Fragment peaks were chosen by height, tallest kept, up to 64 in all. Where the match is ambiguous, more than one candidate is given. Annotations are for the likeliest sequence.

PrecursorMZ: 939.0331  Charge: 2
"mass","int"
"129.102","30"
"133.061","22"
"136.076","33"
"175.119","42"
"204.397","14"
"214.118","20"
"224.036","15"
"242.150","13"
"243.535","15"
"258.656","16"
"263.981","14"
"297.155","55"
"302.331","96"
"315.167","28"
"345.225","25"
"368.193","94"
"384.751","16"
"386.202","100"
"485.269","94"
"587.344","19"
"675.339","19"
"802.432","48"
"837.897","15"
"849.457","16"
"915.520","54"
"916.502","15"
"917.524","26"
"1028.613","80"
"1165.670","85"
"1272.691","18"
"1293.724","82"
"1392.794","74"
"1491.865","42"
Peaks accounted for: 175.119 is y1 +R; 345.225 is y3 +GL; 587.344 is y5 +EI; 802.432 is y7 +SQ; 915.520 is y8 +L; 1028.613 is y9 +L; 1165.670 is y10 +H; 1293.724 is y11 +Q; 1392.794 is y12 +V; 1491.865 is y13 +V; 214.118 is b2 +(carb)-GL; 315.167 is b3 +T; 386.202 is b4 +A; 485.269 is b5 +V; 849.457 is b8 +VQH; 297.155 is b3-H2O; 368.193 is b4-H2O
Likeliest peptide: (carb)-GLTAVVQHLLSQEIGLR [very likely, 85%]
Chemical formula: C82H141N25O25; Bonds covered: 12 of 16; Protein match: non-specific serine/threonine protein kinase (QR46_3555, A0A132NQZ6); Species: Giardia duodenalis; Residues the ladder does not order: G1-L2, S11-Q12, E13-I14, G15-L16

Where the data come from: This sample is of Giardia duodenalis assemblage B origin. Conditions of this sample: strain: WBC6; material: trophozoites; genotype: wild type (untransfected); medium: modified TYI-S-33. The sample was digested using trypsin. Tandem mass spectra were obtained on Q Exactive HF by means of HCD fragmentation.